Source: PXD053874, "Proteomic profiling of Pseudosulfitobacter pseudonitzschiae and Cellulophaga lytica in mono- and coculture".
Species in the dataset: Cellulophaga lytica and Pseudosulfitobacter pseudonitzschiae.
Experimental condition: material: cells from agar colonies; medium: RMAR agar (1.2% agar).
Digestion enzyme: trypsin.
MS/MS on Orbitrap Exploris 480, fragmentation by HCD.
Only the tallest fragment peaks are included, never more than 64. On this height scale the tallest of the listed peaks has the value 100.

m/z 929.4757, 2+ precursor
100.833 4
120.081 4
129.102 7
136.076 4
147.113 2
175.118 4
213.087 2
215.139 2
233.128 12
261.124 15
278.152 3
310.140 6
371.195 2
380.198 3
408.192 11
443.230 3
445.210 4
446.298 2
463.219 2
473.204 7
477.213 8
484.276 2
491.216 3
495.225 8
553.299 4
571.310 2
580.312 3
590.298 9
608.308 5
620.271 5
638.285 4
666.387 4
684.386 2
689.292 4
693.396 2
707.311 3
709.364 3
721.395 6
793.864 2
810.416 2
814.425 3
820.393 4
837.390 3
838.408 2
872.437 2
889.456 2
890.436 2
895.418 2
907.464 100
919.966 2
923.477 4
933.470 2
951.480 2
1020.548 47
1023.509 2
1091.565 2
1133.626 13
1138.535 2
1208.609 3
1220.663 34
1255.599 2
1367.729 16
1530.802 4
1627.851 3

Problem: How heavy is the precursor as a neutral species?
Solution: That works out to 1856.937 Da: (m/z − 1.00728) × 2.

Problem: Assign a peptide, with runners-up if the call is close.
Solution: ETPYFSILPTATQYAR
Estimated confidence: 99%

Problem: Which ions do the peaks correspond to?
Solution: 120.081 (immonium F) | 136.076 (immonium Y) | 175.118 (y1) | 213.087 (b2-H2O) | 233.128 (internal-PY-CO) | 261.124 (internal-PY) | 310.140 (b3-H2O) | 371.195 (internal-PTAT) | 408.192 (internal-PYF) | 463.219 (a4) | 473.204 (b4-H2O) | 491.216 (b4) | 495.225 (internal-PYFS) | 608.308 (internal-PYFSI) | 620.271 (b5-H2O) | 638.285 (b5) | 707.311 (b6-H2O) | 709.364 (y6) | 721.395 (internal-PYFSIL) | 810.416 (y7) | 814.425 (y14(2+)) | 820.393 (b7-H2O) | 838.408 (b7) | 889.456 (y8-H2O) | 890.436 (y8-NH3) | 907.464 (y8) | 933.470 (b8-H2O) | 951.480 (b8) | 1020.548 (y9) | 1133.626 (y10) | 1220.663 (y11) | 1367.729 (y12) | 1530.802 (y13) | 1627.851 (y14)

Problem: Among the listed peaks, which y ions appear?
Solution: y1, y6, y7, y8, y9, y10, y11, y12, y13 and y14.

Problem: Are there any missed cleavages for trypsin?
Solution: None were missed.

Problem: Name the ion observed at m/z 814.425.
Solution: The signal at m/z 814.425 is annotated y14(2+): the last 14 residues (PYFSILPTATQYAR), charge 2+.

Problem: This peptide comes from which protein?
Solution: Response regulator receiver protein (Celly_2971, F0RCQ6, Cellulophaga lytica), residues 257 to 272.